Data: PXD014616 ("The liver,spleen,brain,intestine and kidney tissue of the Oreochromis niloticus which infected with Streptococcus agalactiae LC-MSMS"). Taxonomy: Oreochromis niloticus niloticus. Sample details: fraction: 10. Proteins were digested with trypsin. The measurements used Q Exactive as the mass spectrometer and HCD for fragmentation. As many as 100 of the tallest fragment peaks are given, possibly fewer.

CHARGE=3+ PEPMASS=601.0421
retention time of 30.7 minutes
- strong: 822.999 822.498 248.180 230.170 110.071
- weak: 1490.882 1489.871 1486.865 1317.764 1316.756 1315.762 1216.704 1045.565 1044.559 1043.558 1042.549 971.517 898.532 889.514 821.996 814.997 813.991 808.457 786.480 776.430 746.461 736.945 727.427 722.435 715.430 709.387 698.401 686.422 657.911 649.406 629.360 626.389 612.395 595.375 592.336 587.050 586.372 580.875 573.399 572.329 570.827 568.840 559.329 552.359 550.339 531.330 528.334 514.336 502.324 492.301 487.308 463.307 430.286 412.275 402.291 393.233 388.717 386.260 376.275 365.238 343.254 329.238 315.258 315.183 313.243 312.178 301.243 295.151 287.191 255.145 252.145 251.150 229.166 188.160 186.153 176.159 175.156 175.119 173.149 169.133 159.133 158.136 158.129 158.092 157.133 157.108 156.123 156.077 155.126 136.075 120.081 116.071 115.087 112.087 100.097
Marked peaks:
  376.275 y1+ +K[+229.1629]
  463.307 y2+ +S
  550.339 y3+ +S
  649.406 y4+ +V
  746.461 y5+ +P
  552.359 y6++ +K[+229.1629]
  580.875 y7++ +G
  657.911 y9++ +PG
  686.422 y10++ +G
  736.945 y11++ +T
  329.238 b1+ +[+229.1629]-V
  430.286 b2+ +T
  487.308 b3+ +G
  698.401 b6+ +PGG
  528.334 b7++ +K[+229.1629]
  626.389 b9++ +PV
  412.275 b2-H2O+
  301.243 a1+
  402.291 a2+
  230.170 whole tag
Suggested sequence: [+229.1629]-VTGPGGK[+229.1629]PVSSK[+229.1629] 99%
Modifications: a TMT 6/10/11-plex tag on the N-terminus, a TMT 6/10/11-plex tag on K7 and a TMT 6/10/11-plex tag on K12 | Elemental formula: C72[13C]12H144N17[15N]3O22 | Calculated mass: 1800.1078 Da | Matched intensity: 40% | Cleavages seen: 10 of 11 | Protein: Filamin A (flna, I3KN85) | Order taken from the database: P4-G5